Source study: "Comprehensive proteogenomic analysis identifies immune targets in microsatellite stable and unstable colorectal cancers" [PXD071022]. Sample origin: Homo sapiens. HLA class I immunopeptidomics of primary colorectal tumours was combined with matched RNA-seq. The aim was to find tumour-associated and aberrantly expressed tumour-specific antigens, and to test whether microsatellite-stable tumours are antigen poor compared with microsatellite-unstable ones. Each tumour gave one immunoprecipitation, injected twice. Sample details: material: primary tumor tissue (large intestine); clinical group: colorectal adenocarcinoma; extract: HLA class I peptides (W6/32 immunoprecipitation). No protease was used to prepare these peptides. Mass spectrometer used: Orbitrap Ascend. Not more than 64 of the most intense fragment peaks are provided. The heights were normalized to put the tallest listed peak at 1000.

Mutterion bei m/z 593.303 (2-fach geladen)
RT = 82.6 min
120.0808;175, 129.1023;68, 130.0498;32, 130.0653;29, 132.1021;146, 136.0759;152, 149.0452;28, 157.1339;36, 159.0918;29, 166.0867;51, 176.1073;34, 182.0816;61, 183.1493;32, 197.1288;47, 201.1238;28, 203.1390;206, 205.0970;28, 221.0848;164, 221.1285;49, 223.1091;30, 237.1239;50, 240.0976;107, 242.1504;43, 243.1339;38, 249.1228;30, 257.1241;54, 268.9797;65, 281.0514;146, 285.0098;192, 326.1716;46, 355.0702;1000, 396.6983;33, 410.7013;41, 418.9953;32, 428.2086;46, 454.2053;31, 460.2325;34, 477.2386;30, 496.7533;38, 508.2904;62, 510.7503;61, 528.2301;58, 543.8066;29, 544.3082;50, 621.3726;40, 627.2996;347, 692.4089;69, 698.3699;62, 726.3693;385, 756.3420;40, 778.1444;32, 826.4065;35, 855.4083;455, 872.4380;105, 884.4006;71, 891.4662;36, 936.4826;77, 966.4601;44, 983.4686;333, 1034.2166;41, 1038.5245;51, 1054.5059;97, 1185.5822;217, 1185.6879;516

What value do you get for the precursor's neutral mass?
Evaluating 2 × (m/z − 1.00728) gives 1184.591 Da.

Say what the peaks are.
y1 (132.1021) | b2 (197.1288) | y2 (203.1390) | internal PLD (326.1716) | internal PLDSD (528.2301) | b6 (627.2996) | a7 (698.3699) | b7 (726.3693) | b8 (855.4083) | b9 (983.4686) | b10 (1054.5059)

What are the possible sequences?
  VPLDSDVEQAL | 99%

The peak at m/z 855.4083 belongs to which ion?
The ion b8 gives the peak at m/z 855.4083; it corresponds to the first 8 residues (VPLDSDVE), charge 1+.